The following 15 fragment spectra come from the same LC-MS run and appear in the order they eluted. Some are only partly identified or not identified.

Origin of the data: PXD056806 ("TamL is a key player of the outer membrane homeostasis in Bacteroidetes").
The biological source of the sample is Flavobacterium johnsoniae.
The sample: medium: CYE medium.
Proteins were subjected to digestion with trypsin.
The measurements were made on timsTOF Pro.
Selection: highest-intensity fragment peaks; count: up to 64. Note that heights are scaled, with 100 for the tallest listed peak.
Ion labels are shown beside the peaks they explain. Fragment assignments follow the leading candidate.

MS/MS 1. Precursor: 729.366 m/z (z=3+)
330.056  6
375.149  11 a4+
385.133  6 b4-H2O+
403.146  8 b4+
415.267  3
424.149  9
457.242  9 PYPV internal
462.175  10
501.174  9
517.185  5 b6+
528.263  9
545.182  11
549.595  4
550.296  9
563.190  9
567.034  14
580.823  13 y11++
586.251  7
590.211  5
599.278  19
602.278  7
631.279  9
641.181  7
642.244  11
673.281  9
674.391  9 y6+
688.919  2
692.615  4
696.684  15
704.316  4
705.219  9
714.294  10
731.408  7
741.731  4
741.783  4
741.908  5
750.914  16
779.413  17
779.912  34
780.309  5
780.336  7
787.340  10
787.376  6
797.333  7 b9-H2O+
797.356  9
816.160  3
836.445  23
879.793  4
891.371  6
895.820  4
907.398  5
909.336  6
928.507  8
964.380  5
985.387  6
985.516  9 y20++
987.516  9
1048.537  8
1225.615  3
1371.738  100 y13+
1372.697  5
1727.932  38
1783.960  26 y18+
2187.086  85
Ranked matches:
* TDN[+0.9840]AGGLGQPNAASTRPYPVAK (confidence 0.70)
Precursor neutral mass: 2185.076 Da

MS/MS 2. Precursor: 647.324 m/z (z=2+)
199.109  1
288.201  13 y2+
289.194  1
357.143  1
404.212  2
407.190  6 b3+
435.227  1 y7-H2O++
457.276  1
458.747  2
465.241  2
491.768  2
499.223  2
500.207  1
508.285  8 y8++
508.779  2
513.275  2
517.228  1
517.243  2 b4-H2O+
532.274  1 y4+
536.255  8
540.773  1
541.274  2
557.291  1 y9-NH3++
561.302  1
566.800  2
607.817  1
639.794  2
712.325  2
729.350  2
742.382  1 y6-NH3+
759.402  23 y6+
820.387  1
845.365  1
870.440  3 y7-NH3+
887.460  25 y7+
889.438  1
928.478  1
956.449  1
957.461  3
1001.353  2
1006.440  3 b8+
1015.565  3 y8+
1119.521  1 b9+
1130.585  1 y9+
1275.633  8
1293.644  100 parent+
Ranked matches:
* YDKQLNEDLR (confidence 0.99)
PTMs: none; Calculated mass: 1292.6361 Da; Matched intensity: 76%; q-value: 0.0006; Source protein: Porin (SAMN05444388_101124, A0A1M5FVJ1); Precursor neutral mass: 1292.633 Da; Stretches of unproven order: L5-N6, E7-D8

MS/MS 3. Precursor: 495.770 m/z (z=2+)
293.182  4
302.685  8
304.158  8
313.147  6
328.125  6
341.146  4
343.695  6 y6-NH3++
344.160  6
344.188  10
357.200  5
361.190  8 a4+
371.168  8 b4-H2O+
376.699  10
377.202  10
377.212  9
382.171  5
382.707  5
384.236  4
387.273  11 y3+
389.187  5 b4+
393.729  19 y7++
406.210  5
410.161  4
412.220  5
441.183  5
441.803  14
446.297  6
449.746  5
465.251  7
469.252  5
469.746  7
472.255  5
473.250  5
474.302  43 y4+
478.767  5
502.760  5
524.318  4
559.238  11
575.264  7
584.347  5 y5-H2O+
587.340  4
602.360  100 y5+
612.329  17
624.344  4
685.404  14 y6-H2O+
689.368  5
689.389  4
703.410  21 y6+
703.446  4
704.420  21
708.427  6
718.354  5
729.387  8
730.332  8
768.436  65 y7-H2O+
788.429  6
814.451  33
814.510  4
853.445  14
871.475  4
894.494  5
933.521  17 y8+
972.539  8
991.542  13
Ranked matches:
* GFT[-18.0106]TQSLVR (confidence 0.65)
* GFTT[-18.0106]QSLVR (confidence 0.25)
The site of the modification is ambiguous.
Source protein: Iron complex outermembrane recepter protein (SAMN05444388_11291, A0A1M5TY00); Precursor neutral mass: 989.525 Da

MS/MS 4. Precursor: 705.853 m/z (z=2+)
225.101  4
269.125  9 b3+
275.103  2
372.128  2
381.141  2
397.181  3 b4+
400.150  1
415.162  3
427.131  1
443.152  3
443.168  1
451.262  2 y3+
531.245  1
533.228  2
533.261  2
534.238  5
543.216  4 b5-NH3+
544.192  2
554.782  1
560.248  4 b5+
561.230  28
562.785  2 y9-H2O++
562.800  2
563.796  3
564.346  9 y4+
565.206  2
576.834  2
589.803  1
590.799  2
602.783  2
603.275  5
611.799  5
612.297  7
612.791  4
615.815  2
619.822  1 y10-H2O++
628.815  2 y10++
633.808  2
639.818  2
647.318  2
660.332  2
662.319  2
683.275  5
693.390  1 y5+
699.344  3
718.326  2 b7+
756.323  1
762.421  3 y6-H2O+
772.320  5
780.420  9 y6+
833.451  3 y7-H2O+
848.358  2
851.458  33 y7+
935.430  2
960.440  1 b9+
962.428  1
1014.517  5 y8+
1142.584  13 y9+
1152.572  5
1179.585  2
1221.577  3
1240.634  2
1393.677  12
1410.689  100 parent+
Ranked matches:
* T[-18.0106]ANQYASELIYR (confidence 0.85)
PTMs: dehydration on T1; Calculated mass: 1409.6939 Da; Matched intensity: 57%; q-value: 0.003; Source protein: Porin (SAMN05444388_101124, A0A1M5FVJ1); Precursor neutral mass: 1409.691 Da; Stretches of unproven order: T1-A2, I10-R12

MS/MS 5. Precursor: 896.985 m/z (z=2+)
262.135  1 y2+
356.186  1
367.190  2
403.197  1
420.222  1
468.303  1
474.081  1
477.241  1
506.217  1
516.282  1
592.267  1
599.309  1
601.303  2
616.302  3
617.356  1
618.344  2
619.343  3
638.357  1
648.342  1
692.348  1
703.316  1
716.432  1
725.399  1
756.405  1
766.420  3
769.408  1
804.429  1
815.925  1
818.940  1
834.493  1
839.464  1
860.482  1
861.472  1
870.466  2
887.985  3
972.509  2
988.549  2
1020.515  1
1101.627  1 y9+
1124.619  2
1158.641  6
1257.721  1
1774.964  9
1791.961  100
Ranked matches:
* VNSIYNEDIQILKDK with an M+1 precursor (confidence 0.50)
Precursor neutral mass: 1791.955 Da (M+1 peak)

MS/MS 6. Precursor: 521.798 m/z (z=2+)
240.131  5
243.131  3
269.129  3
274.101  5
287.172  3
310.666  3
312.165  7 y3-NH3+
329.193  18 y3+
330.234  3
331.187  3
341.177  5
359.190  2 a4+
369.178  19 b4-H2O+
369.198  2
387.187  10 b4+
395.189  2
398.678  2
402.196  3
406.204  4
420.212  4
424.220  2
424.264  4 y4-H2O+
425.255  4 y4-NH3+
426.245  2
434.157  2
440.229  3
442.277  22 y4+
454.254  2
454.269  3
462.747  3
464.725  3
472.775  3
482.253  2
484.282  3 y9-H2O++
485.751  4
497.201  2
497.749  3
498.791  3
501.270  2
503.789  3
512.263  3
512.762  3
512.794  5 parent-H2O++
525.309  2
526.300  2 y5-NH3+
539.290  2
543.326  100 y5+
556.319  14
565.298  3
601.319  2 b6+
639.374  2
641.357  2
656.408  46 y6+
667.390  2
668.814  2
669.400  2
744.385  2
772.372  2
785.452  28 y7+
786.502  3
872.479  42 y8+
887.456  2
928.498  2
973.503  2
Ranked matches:
* GLSEITLPGR (confidence 0.99)
PTMs: none; Calculated mass: 1041.5819 Da; Matched intensity: 69%; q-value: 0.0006; Source protein: TonB-linked outer membrane protein, SusC/RagA family (SAMN05444388_12128, A0A1M5VZ16); Precursor neutral mass: 1041.581 Da; Stretches of unproven order: G1-L2, P8-R10

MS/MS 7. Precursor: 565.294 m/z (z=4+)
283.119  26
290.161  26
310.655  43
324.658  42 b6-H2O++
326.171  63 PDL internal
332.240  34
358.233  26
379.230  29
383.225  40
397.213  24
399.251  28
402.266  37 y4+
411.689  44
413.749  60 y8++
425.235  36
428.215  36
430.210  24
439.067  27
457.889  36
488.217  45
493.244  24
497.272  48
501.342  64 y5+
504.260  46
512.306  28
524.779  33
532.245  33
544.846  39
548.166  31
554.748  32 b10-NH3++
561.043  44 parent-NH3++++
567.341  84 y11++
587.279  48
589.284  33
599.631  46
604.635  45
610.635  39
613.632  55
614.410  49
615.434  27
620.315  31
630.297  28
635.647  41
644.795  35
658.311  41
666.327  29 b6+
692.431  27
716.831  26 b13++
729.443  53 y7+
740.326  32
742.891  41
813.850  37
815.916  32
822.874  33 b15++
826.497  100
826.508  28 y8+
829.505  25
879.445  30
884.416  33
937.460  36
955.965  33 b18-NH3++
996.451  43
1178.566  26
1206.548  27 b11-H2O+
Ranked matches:
* EVKN[+0.9840]GHDGTWVAHPDLVAIAK (confidence 0.65)
Precursor neutral mass: 2257.147 Da

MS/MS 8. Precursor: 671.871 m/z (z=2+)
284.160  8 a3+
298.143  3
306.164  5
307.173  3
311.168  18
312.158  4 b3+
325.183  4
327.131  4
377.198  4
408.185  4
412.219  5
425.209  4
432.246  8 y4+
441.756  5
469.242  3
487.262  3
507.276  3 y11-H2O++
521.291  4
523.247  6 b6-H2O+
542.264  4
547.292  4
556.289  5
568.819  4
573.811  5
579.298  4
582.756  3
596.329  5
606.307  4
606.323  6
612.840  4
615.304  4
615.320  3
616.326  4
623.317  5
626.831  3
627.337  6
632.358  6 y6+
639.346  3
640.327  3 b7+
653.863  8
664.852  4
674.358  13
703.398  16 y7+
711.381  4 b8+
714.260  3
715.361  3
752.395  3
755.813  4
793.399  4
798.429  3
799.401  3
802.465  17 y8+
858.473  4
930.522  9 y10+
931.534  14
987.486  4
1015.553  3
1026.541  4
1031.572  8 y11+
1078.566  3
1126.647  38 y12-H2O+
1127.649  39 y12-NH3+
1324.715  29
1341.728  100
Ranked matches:
* TN[-17.0265]LTGAVASIDVAK (confidence 0.40)
Precursor neutral mass: 1341.727 Da

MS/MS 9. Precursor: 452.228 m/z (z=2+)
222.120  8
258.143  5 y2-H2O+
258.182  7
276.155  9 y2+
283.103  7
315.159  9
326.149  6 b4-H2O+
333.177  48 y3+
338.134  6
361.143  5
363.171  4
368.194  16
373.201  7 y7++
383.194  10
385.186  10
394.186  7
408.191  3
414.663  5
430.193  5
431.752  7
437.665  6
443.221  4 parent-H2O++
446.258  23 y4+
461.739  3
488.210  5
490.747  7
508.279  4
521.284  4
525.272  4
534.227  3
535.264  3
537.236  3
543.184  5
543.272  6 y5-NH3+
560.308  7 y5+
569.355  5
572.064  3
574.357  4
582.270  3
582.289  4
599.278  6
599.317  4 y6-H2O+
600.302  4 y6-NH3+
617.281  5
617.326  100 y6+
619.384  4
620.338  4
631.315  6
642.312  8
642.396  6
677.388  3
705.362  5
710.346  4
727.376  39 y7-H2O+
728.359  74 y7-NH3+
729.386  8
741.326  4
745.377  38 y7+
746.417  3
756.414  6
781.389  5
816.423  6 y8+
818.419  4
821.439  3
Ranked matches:
* SAQGNLGEK (confidence 0.99)
PTMs: none; Calculated mass: 902.4458 Da; Matched intensity: 59%; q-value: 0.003; Precursor neutral mass: 902.441 Da; Stretches of unproven order: E8-K9

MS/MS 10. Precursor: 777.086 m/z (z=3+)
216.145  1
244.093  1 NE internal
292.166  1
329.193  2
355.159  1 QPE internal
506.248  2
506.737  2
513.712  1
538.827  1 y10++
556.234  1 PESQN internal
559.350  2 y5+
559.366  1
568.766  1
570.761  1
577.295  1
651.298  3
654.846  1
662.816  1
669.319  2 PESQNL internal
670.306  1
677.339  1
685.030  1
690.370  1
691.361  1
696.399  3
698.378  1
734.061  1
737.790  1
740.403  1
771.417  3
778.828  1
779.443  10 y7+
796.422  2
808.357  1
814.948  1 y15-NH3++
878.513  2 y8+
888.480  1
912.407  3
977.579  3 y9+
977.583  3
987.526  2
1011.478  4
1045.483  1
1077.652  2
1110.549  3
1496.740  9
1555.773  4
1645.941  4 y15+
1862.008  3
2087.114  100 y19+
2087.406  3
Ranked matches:
* LQPESQNLNEVVVVGYGVQKK with an M+1 precursor (confidence 0.35)
* LQPESQ[+0.9840]NLNEVVVVGYGVQKK (confidence 0.20)
* LQ[+0.9840]PESQNLNEVVVVGYGVQKK (confidence 0.15)
* LQPESQNLN[+0.9840]EVVVVGYGVQKK (confidence 0.05)
Precursor neutral mass: 2328.236 Da (M+1 peak)

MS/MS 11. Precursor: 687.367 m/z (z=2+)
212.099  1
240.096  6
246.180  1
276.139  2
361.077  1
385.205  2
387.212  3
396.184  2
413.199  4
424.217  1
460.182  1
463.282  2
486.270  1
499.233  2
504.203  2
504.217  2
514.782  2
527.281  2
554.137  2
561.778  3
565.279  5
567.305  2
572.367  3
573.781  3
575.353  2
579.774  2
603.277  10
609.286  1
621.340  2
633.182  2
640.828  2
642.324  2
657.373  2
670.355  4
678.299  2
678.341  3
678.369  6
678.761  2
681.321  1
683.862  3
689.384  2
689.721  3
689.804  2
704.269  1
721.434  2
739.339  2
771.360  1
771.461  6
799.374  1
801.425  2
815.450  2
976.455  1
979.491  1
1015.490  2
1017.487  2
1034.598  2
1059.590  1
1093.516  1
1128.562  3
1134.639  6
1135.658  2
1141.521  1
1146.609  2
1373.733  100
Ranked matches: unassigned
Precursor neutral mass: 1372.719 Da

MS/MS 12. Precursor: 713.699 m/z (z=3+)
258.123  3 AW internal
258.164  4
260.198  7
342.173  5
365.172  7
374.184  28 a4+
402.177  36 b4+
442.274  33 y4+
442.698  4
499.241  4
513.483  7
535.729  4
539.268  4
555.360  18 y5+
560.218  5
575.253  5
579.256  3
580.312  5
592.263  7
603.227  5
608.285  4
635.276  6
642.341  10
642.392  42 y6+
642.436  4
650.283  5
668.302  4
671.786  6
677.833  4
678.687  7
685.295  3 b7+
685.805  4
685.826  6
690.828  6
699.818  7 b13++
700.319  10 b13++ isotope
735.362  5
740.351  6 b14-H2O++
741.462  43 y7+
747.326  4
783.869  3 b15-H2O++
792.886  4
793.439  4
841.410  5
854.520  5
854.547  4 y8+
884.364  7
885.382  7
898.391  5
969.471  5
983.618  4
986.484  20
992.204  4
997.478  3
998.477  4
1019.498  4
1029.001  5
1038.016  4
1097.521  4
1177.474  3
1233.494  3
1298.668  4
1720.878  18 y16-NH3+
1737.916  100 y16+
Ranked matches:
* GSAWPGENKDNEIVSIPGLR (confidence 0.90)
PTMs: none; Calculated mass: 2138.0756 Da; Matched intensity: 58%; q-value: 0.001; Source protein: Cell division protein FtsA (ftsA, A0A1M5FU04); Precursor neutral mass: 2138.075 Da; Stretches of unproven order: G1-W4, P5-E7, N8-E12, P17-R20

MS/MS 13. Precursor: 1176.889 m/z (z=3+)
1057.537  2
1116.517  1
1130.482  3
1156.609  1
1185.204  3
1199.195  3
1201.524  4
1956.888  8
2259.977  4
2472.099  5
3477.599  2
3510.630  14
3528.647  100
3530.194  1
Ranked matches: none found
Precursor neutral mass: 3527.645 Da

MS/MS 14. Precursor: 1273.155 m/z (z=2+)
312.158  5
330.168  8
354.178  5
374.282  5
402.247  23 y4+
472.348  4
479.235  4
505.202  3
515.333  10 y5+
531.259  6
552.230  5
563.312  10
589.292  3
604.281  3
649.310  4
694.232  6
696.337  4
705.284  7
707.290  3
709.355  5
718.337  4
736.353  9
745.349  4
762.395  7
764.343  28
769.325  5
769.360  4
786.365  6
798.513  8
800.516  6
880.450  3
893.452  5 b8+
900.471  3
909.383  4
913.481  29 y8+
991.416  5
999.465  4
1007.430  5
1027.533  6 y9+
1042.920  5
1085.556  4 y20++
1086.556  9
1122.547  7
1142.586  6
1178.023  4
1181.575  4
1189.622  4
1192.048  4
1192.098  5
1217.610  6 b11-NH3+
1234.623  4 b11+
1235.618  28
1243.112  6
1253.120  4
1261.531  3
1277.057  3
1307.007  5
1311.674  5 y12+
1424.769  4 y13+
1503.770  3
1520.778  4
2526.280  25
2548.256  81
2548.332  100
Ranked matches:
* YVINTSTNN[+0.9840]IIGNINPDWIGGIR (confidence 0.35)
* YVIN[+0.9840]TSTNNIIGNINPDWIGGIR (confidence 0.25)
* YVINTSTN[+0.9840]NIIGNINPDWIGGIR (confidence 0.25)
The site of the modification is ambiguous.
Source protein: SusC-like TonB-dependent receptor (Fjoh_0403, A5FMY7); Precursor neutral mass: 2544.295 Da

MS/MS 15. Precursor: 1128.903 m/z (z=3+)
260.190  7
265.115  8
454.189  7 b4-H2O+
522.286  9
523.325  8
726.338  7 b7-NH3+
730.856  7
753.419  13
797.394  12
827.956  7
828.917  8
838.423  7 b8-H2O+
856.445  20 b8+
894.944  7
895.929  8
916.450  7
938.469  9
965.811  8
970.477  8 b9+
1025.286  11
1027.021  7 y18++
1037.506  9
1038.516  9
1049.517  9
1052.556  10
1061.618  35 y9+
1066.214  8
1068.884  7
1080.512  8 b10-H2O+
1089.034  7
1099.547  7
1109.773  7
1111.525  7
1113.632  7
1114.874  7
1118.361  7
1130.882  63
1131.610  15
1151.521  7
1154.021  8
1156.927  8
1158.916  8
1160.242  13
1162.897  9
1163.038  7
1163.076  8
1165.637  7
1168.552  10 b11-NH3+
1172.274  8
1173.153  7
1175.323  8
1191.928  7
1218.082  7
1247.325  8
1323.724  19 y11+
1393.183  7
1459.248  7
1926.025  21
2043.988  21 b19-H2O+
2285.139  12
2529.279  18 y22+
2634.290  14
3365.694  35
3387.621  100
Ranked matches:
* EIN[+0.9840]NLGTINQSFQLGTGSWDFPLVTEYVIK (confidence 0.30)
* EINN[+0.9840]LGTINQSFQLGTGSWDFPLVTEYVIK (confidence 0.30)
The site of the modification is ambiguous.
Precursor neutral mass: 3383.687 Da